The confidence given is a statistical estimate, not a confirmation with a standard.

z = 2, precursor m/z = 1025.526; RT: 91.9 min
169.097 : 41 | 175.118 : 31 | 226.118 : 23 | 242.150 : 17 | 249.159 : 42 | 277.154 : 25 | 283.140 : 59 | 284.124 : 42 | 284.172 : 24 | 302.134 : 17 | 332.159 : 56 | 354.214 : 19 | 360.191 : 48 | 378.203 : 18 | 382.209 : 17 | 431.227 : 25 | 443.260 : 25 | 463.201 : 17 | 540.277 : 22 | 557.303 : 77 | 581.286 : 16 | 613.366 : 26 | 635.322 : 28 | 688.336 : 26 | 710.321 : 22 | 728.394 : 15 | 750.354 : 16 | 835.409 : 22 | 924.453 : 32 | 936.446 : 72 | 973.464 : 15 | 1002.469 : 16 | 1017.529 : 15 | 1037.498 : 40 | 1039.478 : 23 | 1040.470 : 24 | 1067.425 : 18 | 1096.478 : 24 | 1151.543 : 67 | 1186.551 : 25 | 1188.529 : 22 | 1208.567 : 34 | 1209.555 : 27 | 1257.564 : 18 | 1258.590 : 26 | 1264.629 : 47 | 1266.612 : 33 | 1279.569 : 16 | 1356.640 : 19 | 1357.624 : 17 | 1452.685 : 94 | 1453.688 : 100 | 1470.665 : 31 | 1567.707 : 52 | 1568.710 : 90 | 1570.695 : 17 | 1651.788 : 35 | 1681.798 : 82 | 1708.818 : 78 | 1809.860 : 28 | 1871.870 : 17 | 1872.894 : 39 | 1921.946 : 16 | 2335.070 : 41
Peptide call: KLQIDGMINTTFMPGVER
Match confidence: very high
Modifications: none; Chemical formula: C89H148N24O27S2; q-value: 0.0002; Source protein: Uncharacterized protein (g.14112, A0A1B6GTZ3); Protein positions: 108-125; Neutral mass: 2049.037 Da; Residues the ladder does not order: L2-I4, G6-M7, P14-E17
Peaks accounted for: 175.12 -> y1 | 557.30 -> y5 | 688.34 -> y6 | 835.41 -> y7 | 936.45 -> y8 | 1037.50 -> y9 | 1151.54 -> y10 | 1264.63 -> y11 | 1452.69 -> y13 | 1567.71 -> y14 | 1921.95 -> y17 | 540.28 -> y5-17 | 1453.69 -> y13 isotope | 1568.71 -> y14 isotope

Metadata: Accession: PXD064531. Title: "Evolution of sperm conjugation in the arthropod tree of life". Conditions of this sample: organism: Cuerna striata; material: spermatostyles (pooled from several males); extract: SDS-PAGE gel slice, in-gel tryptic digest; fraction: gel slice 4. The protease used was trypsin. Spectrometer: Orbitrap Fusion Lumos.